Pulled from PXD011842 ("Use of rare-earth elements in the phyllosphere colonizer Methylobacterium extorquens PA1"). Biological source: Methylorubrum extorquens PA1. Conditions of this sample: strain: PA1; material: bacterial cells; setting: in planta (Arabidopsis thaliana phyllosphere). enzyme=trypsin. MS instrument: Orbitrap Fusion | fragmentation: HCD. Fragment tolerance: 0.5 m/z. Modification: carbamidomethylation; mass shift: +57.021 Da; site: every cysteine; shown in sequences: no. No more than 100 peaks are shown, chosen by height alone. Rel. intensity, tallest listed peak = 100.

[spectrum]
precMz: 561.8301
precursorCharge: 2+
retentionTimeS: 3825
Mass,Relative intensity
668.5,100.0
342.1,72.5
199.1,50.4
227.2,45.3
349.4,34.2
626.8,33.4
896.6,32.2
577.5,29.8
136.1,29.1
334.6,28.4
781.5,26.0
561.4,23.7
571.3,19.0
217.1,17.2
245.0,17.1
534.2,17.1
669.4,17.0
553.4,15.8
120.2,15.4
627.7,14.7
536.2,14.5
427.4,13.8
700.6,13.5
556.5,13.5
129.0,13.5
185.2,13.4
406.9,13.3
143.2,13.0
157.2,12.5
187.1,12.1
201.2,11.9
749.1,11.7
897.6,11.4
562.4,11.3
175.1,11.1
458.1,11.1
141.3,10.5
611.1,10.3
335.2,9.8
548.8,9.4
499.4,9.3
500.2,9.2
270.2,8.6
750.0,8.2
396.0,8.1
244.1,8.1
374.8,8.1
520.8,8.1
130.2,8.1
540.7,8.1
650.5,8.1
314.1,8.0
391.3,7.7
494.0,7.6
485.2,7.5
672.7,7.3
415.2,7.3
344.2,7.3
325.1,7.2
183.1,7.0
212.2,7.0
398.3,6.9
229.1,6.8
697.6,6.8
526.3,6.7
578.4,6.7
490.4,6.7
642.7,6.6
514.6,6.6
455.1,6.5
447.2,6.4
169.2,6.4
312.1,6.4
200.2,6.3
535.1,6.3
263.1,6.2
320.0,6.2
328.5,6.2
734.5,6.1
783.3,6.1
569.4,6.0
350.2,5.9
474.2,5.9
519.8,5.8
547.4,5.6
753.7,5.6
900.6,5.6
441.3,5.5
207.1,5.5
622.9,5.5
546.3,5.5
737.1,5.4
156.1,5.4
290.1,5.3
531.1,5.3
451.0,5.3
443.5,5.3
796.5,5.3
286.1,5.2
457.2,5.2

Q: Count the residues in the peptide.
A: It contains 10 residues.

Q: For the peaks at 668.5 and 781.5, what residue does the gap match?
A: The separation is 113.0, consistent with leucine or isoleucine (L/I) at residue mass 113.1.

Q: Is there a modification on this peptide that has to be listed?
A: No, nothing to report.

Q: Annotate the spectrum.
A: y1-H2O (157.2) | y1 (175.1) | a2 (199.1) | b2 (227.2) | b3 (342.1) | a4 (427.4) | y4-NH3 (457.2) | y4 (474.2) | y5 (571.3) | y6 (668.5) | y6 13C (669.4) | y7 (781.5) | y8 (896.6) | y8 13C (897.6)

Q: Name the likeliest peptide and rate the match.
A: {"LLDLPPVAER": "secure"}